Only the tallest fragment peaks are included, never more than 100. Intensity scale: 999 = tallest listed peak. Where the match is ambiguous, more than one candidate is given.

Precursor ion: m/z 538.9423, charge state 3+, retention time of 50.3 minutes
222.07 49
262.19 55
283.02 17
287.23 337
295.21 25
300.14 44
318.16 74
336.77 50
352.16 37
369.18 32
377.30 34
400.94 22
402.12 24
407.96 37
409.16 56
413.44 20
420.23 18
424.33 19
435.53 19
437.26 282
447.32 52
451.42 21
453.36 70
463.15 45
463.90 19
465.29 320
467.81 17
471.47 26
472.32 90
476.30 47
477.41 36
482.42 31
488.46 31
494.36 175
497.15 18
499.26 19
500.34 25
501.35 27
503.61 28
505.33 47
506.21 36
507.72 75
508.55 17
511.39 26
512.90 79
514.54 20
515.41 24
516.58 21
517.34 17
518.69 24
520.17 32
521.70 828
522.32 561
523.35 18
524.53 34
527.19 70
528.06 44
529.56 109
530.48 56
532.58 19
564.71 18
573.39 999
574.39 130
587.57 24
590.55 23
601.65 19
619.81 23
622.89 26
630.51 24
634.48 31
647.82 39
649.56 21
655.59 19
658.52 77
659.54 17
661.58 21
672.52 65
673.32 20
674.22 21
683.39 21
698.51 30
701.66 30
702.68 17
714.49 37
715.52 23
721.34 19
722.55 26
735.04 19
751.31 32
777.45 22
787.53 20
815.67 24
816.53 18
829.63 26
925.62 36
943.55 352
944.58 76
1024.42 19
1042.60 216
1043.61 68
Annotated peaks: 262.19 = y2, 377.30 = y3, 476.30 = y4, 573.39 = y5, 287.23 = y5++, 672.52 = y6, 714.49 = b6, 943.55 = b8, 472.32 = b8++, 1042.60 = b9, 521.70 = b9++, 574.39 = y5 iso1, 673.32 = y6 iso1, 944.58 = b8 iso1, 1043.61 = b9 iso1
Interpretation: IWLEGDTQVPVDSR
Estimated probability: 99%
Elemental formula: C71H111N19O24 | Precursor mass error: +0.1 ppm | Cleavages seen: 6 of 13 | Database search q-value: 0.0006 | Measured neutral mass: 1613.805 Da | Order taken from the database: I1-D6, T7-Q8, S13-R14

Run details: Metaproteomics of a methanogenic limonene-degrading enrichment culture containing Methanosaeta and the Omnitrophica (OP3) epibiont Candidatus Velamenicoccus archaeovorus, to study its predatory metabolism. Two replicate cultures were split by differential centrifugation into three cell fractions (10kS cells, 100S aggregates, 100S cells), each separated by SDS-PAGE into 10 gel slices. The sample: run type: fraction series; organism: Methanosaeta and Candidatus Velamenicoccus archaeovorus (enrichment culture); material: cells; medium: methanogenic medium with limonene as carbon source; fraction: gel slice 10. For digestion, trypsin was used. Precursors were fragmented using CID; instrument: LTQ Orbitrap Velos. Fragment masses are of low resolution, good to about 0.5 m/z.